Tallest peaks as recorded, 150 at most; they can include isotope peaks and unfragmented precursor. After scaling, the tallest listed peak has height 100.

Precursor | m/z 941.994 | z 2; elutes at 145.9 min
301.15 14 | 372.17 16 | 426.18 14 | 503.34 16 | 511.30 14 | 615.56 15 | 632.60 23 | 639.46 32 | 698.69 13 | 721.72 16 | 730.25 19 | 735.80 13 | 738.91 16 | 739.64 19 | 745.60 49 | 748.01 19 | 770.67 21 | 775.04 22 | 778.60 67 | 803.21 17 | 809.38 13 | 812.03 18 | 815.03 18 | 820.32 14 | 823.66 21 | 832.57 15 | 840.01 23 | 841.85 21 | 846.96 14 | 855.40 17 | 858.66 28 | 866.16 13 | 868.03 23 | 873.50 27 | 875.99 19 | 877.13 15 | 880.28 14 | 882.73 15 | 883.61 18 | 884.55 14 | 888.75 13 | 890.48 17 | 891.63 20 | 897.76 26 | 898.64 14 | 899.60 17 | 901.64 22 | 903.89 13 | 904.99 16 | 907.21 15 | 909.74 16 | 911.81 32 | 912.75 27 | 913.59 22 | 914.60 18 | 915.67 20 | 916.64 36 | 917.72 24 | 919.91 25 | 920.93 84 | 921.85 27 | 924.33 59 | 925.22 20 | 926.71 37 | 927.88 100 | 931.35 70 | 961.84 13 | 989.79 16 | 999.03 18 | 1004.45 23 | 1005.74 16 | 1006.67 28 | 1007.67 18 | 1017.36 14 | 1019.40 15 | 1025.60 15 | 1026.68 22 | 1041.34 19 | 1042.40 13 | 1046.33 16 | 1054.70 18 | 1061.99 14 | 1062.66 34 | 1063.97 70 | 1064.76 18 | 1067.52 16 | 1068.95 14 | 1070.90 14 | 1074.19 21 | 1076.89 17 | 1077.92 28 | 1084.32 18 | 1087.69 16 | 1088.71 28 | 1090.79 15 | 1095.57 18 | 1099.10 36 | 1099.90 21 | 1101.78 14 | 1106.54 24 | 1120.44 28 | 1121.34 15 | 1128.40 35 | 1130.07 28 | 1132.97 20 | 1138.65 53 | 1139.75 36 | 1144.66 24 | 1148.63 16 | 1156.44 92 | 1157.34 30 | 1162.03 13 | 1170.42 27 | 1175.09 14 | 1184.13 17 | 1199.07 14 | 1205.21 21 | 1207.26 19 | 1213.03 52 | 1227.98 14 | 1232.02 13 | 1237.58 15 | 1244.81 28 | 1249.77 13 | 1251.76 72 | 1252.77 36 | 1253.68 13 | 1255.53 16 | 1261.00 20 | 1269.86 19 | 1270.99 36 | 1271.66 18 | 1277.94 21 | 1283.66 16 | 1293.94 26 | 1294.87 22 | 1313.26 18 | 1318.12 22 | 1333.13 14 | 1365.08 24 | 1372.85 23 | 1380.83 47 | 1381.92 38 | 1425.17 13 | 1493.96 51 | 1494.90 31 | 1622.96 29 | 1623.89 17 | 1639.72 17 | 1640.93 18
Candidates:
1. NGEPIQTGDLLLEIEK[+43.0058]A (prob. 90%)
Modifications: carbamylation on K16; Elemental formula: C81H135N21O30; Explained intensity: 17%; Backbone bonds with an ion: 9 of 16; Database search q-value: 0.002; Protein's organism: Bacillus subtilis; Neutral mass: 1881.973 Da; Stretches of unproven order: N1-E3, P4-I5, T7-L10, K16-A17
Fragment annotation:
1251.76,b12
1138.65,b11
1493.96,b14
745.60,y6
1380.83,b13
1381.92,b13 M+1
1252.77,b12 M+1
1139.75,b11 M+1
639.46,b6
1494.90,b14 M+1
1622.96,b15
1244.81,y11
858.66,y7
1372.85,y12
1623.89,b15 M+1
503.34,y4
1025.60,b10
511.30,b5
301.15,b3

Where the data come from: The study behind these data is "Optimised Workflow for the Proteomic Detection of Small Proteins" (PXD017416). The origin of the sample is Bacillus subtilis subsp. subtilis str. 168. Conditions of this sample: strain: 168 trp+; material: cells; extract: Lys-C digest; method: LTQ Orbitrap Elite, CID. Fragmentation = CID. MS2 resolution: low (0.5 m/z tolerance).